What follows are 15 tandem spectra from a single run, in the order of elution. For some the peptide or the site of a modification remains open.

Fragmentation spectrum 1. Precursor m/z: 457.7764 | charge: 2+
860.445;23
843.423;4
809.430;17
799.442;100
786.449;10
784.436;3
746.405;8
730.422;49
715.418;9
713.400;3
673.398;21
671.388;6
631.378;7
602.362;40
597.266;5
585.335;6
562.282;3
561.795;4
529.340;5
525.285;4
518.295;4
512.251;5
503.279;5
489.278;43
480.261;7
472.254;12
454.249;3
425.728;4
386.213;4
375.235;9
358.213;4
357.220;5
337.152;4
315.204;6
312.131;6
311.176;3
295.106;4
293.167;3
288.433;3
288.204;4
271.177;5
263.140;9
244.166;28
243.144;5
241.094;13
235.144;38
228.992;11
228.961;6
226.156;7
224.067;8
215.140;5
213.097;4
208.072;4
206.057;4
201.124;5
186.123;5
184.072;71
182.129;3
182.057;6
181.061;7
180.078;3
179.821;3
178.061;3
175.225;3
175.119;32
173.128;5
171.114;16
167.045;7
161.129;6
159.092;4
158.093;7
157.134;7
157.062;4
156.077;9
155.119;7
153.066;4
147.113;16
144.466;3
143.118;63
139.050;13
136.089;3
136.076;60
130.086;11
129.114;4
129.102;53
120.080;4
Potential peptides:
  KAWTLAPK (prob. 0.70)
  another sequence or form (prob. 0.30)
Assignments: y1-H2O 129.102, y1-NH3 130.086, y1 147.113, imm. W 159.092, b2-H2O 182.129, y2-H2O 226.156, y2 244.166, y3 315.204, y6++ 358.213, b3 386.213, y5 529.340, b6 671.388, y6 715.418, y7 786.449

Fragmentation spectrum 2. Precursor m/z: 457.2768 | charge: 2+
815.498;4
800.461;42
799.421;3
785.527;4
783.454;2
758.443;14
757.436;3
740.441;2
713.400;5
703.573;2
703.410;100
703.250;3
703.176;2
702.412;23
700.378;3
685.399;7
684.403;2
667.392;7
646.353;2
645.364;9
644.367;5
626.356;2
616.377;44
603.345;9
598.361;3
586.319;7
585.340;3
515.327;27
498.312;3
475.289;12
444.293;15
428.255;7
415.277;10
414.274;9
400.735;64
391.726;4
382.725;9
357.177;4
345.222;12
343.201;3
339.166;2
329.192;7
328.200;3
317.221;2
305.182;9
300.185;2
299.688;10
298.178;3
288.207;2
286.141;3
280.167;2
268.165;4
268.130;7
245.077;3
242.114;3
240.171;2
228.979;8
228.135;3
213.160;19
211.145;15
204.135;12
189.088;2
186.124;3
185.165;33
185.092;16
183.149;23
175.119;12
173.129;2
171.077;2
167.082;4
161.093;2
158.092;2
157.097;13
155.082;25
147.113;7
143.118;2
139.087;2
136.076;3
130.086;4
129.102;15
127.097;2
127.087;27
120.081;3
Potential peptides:
  LPSTAVGIR (prob. 0.99)
Chemical formula: C40H72N12O12; Termini: one end was not made by the enzyme; Order taken from the database: none
Assignments: int VG-CO 129.102, int VG 157.097, y1-NH3 158.092, int ST-CO 161.093, int PS-H2O 167.082, int ST-H2O 171.077, y1 175.119, a2 183.149, int PS 185.092, int ST 189.088, b2 211.145, int AVG 228.135, int PST-H2O 268.130, b3-H2O 280.167, int PST 286.141, y2 288.207, b3 298.178, y6-H2O++ 299.688, y3-NH3 328.200, y7-H2O++ 343.201, y3 345.222, int PSTA 357.177, y8-H2O++ 391.726, y8++ 400.735, y4 444.293, y5 515.327, y6-H2O 598.361, y6 616.377, b7 626.356, y7-H2O 685.399, y7 703.410, y8 800.461

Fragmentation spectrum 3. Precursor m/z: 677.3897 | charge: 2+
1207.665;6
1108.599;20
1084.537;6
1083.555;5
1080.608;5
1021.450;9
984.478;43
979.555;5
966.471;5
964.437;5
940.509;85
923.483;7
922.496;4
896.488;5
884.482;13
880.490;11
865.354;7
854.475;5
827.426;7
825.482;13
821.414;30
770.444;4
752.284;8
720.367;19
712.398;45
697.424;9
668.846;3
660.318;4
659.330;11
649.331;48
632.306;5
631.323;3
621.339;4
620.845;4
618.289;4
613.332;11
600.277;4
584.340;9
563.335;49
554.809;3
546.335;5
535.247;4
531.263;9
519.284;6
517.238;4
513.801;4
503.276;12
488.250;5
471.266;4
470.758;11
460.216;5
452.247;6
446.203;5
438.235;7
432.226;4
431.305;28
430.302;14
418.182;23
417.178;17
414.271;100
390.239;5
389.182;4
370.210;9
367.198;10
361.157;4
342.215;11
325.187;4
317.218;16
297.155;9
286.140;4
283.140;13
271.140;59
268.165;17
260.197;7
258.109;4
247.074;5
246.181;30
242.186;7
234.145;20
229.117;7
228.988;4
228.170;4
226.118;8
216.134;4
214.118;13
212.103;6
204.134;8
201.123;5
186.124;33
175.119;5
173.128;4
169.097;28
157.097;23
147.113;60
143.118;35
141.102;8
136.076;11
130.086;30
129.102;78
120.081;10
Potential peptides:
  IDVK[Methyl]NLQDPAVK (prob. 0.90)
Chemical formula: C60H104N16O19; Order taken from the database: none
Assignments: y1-H2O 129.102, y1-NH3 130.086, y1 147.113, a2 201.123, y2-H2O 228.170, b2 229.117, y2 246.181, int PAV 268.165, y3 317.218, y4 414.271, b8++ 470.758, y9++ 513.801, b9++ 519.284, y10++ 563.335, b5 584.340, y11++ 620.845, b6 697.424, y7 770.444, b7 825.482, y8 884.482, b8-H2O 922.496, b8-NH3 923.483, b8 940.509, a10 1080.608, b10 1108.599, b11 1207.665

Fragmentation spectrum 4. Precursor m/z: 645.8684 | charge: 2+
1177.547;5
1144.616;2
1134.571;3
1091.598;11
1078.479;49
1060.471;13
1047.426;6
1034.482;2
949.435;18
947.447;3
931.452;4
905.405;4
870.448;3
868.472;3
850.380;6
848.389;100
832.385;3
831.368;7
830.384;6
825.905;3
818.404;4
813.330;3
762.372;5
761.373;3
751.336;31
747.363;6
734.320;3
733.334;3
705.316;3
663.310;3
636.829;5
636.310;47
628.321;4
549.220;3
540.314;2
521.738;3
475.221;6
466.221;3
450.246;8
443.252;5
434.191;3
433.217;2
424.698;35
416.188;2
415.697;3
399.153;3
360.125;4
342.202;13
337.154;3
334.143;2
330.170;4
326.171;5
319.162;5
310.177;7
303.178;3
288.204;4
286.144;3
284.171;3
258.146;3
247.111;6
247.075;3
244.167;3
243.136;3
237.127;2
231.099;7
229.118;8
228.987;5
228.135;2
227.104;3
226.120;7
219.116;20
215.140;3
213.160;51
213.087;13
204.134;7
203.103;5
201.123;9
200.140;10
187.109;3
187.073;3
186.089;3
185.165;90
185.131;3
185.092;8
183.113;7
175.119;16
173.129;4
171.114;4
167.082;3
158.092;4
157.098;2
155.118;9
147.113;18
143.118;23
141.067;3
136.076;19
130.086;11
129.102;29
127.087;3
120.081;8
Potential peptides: unknown

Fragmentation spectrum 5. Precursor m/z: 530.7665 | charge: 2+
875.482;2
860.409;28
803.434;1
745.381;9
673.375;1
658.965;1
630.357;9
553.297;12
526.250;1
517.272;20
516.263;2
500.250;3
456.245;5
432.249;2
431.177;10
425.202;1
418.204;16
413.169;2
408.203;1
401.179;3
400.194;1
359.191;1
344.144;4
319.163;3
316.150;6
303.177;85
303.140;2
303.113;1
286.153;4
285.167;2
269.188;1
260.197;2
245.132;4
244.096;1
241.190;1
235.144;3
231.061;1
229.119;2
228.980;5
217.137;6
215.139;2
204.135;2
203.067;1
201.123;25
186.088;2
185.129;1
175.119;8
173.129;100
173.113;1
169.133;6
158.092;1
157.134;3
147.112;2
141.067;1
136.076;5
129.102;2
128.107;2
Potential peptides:
  SLDDIVN[Deamidated]QR (prob. 0.99)
Chemical formula: C43H73N13O18; Order taken from the database: S1-L2
Assignments: y1-NH3 158.092, a2 173.129, y1 175.119, b2 201.123, int DD-CO 203.067, int LD 229.119, int DD 231.061, y2-H2O 285.167, y2-NH3 286.153, y2 303.177, b3 316.150, int LDD 344.144, y3-H2O 400.194, y3-NH3 401.179, b4-H2O 413.169, y3 418.204, b4 431.177, int IVN[Deamidated]Q 456.245, y4-NH3 500.250, y4 517.272, b5-H2O 526.250, y5 630.357, y6 745.381, y7 860.409

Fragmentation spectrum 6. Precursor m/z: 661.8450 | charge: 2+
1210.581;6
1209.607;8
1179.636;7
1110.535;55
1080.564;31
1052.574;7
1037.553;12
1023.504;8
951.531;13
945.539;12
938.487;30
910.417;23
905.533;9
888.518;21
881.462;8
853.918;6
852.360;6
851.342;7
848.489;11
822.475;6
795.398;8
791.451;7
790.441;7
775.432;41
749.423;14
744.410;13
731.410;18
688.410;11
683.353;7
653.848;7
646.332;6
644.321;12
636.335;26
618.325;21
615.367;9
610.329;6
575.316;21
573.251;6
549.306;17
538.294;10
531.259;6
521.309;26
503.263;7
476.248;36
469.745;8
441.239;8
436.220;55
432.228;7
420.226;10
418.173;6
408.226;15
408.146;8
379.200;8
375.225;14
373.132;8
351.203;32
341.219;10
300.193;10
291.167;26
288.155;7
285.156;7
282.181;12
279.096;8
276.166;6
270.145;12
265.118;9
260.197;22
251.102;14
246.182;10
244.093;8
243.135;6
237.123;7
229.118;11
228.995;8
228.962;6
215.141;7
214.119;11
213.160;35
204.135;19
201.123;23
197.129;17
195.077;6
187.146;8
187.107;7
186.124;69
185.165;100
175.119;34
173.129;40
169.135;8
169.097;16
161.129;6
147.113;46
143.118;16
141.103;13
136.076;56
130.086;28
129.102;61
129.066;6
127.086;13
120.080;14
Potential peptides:
  IVSIDQEYN[Deamidated]LK (prob. 0.98)
Chemical formula: C59H95N13O21; Order taken from the database: Q6-E7
Assignments: y1-H2O 129.102, y1-NH3 130.086, imm. Y 136.076, y1 147.113, a2 185.165, b2 213.160, y2 260.197, b3-H2O 282.181, b3 300.193, y3 375.225, y4 538.294, y6 795.398, y7 910.417, y8 1023.504, y9 1110.535, y10 1209.607

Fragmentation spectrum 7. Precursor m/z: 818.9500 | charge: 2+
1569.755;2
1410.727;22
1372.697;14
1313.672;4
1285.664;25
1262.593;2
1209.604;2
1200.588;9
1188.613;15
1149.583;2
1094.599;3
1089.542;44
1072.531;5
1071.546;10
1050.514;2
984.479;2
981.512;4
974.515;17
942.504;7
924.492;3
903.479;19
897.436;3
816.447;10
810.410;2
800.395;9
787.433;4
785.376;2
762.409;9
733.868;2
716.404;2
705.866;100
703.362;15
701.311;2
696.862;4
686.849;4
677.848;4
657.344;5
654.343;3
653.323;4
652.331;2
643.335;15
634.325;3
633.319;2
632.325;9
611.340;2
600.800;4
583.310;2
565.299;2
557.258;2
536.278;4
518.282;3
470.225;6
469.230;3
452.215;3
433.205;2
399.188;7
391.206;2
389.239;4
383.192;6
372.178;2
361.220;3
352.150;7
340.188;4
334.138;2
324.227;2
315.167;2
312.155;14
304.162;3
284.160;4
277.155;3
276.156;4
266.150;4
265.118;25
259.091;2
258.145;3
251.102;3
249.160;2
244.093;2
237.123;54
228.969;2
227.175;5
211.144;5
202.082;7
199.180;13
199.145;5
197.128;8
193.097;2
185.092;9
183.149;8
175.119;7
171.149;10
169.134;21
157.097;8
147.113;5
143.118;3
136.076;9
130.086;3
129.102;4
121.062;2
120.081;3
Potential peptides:
  LLPLEEK[Methyl]FYEVSR (prob. 0.90)
Chemical formula: C77H121N17O22; Order taken from the database: Y9-E10, V11-S12
Assignments: imm. F 120.081, imm. Y 136.076, y1 175.119, a2 199.180, b2 227.175, b3 324.227, int PLE 340.188, y3 361.220, int LEE 372.178, int PLEE 469.230, y8++ 536.278, y9++ 600.800, int PLEEK[Methyl] 611.340, y5 653.323, y10++ 657.344, y11-H2O++ 696.862, y11++ 705.866, y12++ 762.409, y6 800.395, y7-H2O 924.492, y7 942.504, y8 1071.546, y9 1200.588, y10 1313.672, y11 1410.727

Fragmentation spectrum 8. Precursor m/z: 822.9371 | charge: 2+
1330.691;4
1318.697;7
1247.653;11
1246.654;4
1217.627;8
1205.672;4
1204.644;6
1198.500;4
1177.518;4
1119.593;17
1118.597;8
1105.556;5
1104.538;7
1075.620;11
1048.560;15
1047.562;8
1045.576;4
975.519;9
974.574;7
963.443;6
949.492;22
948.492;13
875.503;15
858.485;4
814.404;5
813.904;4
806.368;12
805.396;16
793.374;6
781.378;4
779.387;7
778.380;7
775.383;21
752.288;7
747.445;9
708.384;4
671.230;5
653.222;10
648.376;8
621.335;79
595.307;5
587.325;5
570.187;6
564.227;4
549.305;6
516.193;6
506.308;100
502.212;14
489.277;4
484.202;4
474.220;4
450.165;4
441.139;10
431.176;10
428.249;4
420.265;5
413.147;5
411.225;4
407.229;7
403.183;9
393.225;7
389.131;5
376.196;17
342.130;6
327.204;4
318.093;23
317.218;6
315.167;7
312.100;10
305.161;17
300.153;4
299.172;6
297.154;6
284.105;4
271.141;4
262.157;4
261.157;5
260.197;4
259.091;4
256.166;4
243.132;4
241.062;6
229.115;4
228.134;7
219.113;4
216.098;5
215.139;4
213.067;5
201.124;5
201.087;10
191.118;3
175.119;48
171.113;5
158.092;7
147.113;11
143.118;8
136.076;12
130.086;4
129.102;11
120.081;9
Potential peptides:
  VGVAAQ[Deamidated]AVGIAQGAFER (prob. 0.75)
  another sequence or form (prob. 0.25)
Assignments: imm. F 120.081, a2 129.102, y1-NH3 158.092, y1 175.119, b3 256.166, b4 327.204, y7 778.380, y7 isotope 779.387, y9 948.492, y10 1047.562, y11 1118.597, y12 1247.653

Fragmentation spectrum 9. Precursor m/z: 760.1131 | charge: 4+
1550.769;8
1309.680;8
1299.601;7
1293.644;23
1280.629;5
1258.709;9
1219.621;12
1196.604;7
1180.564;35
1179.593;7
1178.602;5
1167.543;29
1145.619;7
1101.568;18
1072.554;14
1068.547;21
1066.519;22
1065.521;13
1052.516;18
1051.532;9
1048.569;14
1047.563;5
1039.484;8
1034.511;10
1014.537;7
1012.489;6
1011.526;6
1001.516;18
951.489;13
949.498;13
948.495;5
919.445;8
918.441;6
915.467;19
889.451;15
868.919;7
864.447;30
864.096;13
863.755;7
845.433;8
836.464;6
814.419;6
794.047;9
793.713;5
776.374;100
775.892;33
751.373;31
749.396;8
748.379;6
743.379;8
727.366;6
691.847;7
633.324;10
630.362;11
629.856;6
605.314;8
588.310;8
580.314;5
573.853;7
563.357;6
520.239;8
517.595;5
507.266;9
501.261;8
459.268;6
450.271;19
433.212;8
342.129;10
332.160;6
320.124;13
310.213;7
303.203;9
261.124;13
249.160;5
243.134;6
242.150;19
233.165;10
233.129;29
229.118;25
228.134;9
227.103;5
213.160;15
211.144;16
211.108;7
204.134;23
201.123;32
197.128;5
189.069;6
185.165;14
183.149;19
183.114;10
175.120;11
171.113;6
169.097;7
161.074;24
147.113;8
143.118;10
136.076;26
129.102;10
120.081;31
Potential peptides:
  GMPYPLHGEAFTGEPAYFAHIYEAVNR (prob. 0.99)
Chemical formula: C141H197N35O39S; Termini: one end was not made by the enzyme; Order taken from the database: G1-M2, P3-Y4, P5-L6, H7-F11, G13-E14, H20-I21, A24-N26
Assignments: imm. F 120.081, imm. Y 136.076, a2 161.074, y1 175.120, b2 189.069, int PAY 332.160, y4 459.268, y8++ 501.261, y13+++ 517.595, y5 588.310, y11++ 691.847, y12++ 727.366, y6 751.373, y13++ 775.892, y21+++ 793.713, y21+++ isotope 794.047, y23+++ 863.755, y23+++ isotope 864.096, y15++ 868.919, y16++ 919.445, y8 1001.516, y9 1072.554, y10 1219.621, y13 1550.769

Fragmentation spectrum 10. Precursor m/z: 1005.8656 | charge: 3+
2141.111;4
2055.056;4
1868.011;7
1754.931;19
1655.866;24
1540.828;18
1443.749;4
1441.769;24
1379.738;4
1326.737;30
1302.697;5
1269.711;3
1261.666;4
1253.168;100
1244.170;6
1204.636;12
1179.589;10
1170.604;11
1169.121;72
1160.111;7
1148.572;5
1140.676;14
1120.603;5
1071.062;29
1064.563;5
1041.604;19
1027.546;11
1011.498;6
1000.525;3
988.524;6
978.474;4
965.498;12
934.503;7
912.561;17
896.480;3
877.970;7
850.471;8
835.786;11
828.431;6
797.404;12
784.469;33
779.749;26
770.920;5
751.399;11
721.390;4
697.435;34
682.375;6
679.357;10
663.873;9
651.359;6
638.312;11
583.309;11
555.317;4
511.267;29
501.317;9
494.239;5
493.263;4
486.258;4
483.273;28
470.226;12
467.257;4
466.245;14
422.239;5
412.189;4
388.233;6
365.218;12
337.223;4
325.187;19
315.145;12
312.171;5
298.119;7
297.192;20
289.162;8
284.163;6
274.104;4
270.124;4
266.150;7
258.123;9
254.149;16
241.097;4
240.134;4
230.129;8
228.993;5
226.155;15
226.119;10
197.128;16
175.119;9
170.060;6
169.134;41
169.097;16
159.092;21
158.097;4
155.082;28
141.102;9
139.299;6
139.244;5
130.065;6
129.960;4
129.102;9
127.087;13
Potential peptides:
  WAGPVPAPVSGEIVDVN[Deamidated]GEVEKSPVLVNR (prob. 0.99)
Chemical formula: C135H215N35O43; Order taken from the database: W1-A2, G11-E12, P24-V25
Assignments: int GP-CO 127.087, int PA-CO 141.102, int GP 155.082, imm. W 159.092, int PA 169.097, int PV-CO 169.134, y1 175.119, int PV 197.128, int AGP 226.119, a2 230.129, int GPV 254.149, b2 258.123, int PAP 266.150, int SGE 274.104, int PVS 284.163, y2 289.162, b3 315.145, int AGPV 325.187, int PVPA 365.218, y3 388.233, int PVSGE 470.226, a5 483.273, int EVEK 486.258, y4 501.317, b5 511.267, int PVSGEI 583.309, a7 651.359, y12++ 663.873, b7 679.357, y6 697.435, y13++ 721.390, y14++ 770.920, y7 784.469, y15++ 828.431, y16++ 877.970, y8 912.561, y17++ 934.503, y19++ 1027.546, y9 1041.604, y20++ 1071.062, y21++ 1120.603, y10 1140.676, b12 1148.572, y22-H2O++ 1160.111, y22++ 1169.121, y23++ 1204.636, y24-H2O++ 1244.170, y24++ 1253.168, b13 1261.666, y11 1269.711, y25++ 1302.697, y12 1326.737, y27++ 1379.738, y13 1441.769, y14 1540.828, y15 1655.866, y16 1754.931, y17 1868.011, y20 2141.111

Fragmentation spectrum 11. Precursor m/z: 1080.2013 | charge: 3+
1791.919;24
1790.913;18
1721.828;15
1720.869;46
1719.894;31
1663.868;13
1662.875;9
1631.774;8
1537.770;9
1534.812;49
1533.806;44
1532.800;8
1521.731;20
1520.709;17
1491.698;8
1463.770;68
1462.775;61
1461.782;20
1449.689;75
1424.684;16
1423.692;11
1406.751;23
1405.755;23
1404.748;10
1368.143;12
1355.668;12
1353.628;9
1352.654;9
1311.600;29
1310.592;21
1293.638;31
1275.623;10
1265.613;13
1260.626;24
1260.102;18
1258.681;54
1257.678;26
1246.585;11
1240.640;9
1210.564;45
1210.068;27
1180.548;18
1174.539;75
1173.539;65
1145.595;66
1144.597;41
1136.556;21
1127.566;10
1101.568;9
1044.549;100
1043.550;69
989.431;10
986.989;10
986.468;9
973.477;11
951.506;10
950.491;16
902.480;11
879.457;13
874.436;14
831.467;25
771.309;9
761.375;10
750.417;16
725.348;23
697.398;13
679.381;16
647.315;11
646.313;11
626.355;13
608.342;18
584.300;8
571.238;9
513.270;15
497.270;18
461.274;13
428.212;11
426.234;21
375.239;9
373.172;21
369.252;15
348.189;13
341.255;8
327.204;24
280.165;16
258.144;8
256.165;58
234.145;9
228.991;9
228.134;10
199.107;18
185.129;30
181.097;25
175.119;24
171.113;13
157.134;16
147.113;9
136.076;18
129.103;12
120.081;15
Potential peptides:
  ESK[Methyl]ELLEYMGVPTVQAPSEGEAEAAYLNAK (prob. 0.20)
  ESKE[Methyl]LLEYMGVPTVQAPSEGEAEAAYLNAK (prob. 0.05)
  E[Methyl]SKELLEYMGVPTVQAPSEGEAEAAYLNAK (prob. 0.05)
  another sequence or form (prob. 0.70)
The site of the modification is ambiguous.
Assignments (best match): y1-H2O 129.103, imm. Y 136.076, y1 147.113, b5-NH3 584.300, y5 608.342, b11++ 647.315, y6 679.381, y14++ 725.348, y7 750.417, y17++ 874.436, y8 879.457, y9 950.491, y19++ 973.477, y11 1136.556, y12 1265.613, b11-H2O 1275.623, b11 1293.638, y13 1352.654, y14 1449.689, y15 1520.709, y16-NH3 1631.774

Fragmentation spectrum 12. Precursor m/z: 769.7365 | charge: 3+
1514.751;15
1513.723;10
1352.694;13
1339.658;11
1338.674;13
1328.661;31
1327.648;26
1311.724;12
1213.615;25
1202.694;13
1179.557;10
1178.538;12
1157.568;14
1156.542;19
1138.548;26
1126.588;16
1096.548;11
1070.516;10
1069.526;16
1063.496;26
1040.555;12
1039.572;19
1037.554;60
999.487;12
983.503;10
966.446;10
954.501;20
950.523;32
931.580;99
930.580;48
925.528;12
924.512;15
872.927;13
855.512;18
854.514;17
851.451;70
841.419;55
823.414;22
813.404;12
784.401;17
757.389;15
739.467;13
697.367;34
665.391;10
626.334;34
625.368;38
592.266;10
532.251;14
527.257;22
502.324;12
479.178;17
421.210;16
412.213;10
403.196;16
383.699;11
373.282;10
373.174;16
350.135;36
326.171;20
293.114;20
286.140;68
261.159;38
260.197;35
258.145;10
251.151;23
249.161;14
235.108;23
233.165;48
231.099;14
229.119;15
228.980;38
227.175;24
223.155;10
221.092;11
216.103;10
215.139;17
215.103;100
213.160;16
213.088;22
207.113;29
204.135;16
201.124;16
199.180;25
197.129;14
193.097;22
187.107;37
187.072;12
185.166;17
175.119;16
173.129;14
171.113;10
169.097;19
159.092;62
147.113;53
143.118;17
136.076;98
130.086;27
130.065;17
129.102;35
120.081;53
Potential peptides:
  HLFEVASGIDSLSVGEYEILK as its M+1 isotope (prob. 0.99)
Chemical formula: C105H164N24O34; Order taken from the database: H1-L2, F3-E4, S11-L12, G15-E16
Assignments: imm. F 120.081, y1-H2O 129.102, y1-NH3 130.086, imm. Y 136.076, y1 147.113, a2 223.155, b2 251.151, int VAS 258.145, y2 260.197, int GID 286.140, int GEY 350.135, int SGID 373.174, y3 373.282, b7-H2O++ 383.699, b8-H2O++ 412.213, b8++ 421.210, int GEYE 479.178, y4 502.324, b4 527.257, b5 626.334, y5 665.391, b6 697.367, b7 784.401, b8-H2O 823.414, b8 841.419, y7 851.451, y8 950.523, b9 954.501, y9 1037.554, b10 1069.526, b11-H2O 1138.548, b13-H2O 1338.674, y12 1352.694

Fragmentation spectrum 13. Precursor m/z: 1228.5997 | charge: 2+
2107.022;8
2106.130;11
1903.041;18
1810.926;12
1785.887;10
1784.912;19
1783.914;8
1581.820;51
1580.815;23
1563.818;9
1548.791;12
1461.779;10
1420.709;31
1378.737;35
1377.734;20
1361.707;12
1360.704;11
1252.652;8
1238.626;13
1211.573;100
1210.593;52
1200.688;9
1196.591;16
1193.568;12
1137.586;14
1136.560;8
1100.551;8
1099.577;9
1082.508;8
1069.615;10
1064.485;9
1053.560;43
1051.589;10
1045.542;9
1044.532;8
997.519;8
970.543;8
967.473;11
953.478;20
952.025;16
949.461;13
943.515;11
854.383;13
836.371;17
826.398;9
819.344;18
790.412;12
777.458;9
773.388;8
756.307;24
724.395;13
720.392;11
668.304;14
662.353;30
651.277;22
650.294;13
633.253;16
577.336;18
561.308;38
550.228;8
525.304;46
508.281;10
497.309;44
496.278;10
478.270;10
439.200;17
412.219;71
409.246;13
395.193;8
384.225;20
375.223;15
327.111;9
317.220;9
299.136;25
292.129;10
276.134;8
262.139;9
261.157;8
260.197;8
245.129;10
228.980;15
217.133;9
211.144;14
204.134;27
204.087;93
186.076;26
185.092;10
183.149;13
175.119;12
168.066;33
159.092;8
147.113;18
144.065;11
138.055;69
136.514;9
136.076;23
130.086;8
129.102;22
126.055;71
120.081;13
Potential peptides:
  ELGEDTPFNTLNASEIYSVDLK as its M+1 isotope (prob. 0.80)
  another sequence or form (prob. 0.20)
Assignments: imm. F 120.081, y1-H2O 129.102, y1-NH3 130.086, imm. Y 136.076, y1 147.113, y2 260.197, y3 375.223, y6 724.395, y9 1053.560, y11 1238.626, y14-H2O 1548.791, y16 1810.926

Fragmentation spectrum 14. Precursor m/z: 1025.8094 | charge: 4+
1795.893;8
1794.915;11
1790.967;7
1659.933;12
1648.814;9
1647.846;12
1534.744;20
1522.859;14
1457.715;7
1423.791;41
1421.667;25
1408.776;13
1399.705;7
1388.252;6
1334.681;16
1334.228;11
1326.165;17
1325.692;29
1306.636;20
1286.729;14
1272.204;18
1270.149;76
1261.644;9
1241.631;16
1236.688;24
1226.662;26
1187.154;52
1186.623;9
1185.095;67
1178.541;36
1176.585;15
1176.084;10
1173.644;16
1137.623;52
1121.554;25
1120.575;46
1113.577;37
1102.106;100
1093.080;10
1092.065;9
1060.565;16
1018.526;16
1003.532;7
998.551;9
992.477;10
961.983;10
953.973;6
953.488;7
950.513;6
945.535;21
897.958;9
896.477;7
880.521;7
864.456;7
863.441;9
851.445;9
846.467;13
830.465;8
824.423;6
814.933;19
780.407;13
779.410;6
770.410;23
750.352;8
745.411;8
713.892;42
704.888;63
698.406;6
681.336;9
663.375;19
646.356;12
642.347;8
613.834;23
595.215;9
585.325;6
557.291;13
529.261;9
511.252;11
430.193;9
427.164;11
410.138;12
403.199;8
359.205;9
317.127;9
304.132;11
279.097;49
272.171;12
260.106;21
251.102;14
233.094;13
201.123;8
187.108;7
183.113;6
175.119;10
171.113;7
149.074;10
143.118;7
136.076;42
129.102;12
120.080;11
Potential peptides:
  DVNTVLKDLDIVTMAVVAPTTLMHVHLLDVTVS[Formyl]SPVTK (prob. 0.35)
  DVNTVLKDLDIVTMAVVAPTTLMHVHLLDVTVSS[Formyl]PVTK (prob. 0.35)
  DVNTVLKDLDIVTMAVVAPTTLMHVHLLDVTVSSPVT[Formyl]K (prob. 0.15)
The site of the modification is ambiguous.
Assignments (best match): y1-H2O 129.102, int AV-CO 143.118, int AV 171.113, int TV-H2O 183.113, a2 187.108, int TV 201.123, int TMA 304.132, b4 430.193, b5-H2O 511.252, b5 529.261, b10++ 557.291, b11++ 613.834, b6 642.347, y6 646.356, b12++ 663.375, b13-H2O++ 704.888, b13++ 713.892, y7 745.411, b14-H2O++ 770.410, b14++ 779.410, b15++ 814.933, y15++ 830.465, y8 846.467, b16++ 864.456, y9 945.535, b9 998.551, y10 1060.565, y20-H2O++ 1093.080, y20++ 1102.106, b10 1113.577, y21++ 1137.623, y11 1173.644, y22++ 1187.154, b11 1226.662, y23++ 1236.688, y24++ 1272.204, y12 1286.729, y26++ 1388.252, b13-H2O 1408.776, y13 1423.791, y14 1522.859, y15 1659.933, y16 1790.967

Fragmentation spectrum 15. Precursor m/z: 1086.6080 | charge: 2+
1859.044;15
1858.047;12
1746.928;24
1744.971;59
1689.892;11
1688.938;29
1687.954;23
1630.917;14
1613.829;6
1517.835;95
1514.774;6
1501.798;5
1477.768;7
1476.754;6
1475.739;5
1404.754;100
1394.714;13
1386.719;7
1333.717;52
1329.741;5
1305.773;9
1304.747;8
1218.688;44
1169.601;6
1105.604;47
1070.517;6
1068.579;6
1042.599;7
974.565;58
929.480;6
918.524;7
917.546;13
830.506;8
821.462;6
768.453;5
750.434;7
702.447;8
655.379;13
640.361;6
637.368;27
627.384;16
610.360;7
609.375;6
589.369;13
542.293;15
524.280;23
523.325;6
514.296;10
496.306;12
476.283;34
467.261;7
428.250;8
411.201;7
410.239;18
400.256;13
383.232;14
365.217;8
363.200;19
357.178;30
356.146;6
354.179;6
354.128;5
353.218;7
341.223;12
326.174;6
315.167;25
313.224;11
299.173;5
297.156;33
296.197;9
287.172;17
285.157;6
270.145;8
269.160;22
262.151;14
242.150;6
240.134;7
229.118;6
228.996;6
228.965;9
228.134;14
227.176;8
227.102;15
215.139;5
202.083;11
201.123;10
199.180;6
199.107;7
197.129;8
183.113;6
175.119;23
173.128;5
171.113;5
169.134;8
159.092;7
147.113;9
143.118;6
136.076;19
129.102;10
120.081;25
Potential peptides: no peptide assigned

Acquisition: Sample details: organism: Metallosphaera javensis; material: whole cells; treatment: none (host monoculture). The digestion used trypsin. Acquisition: HCD on Orbitrap Exploris 480.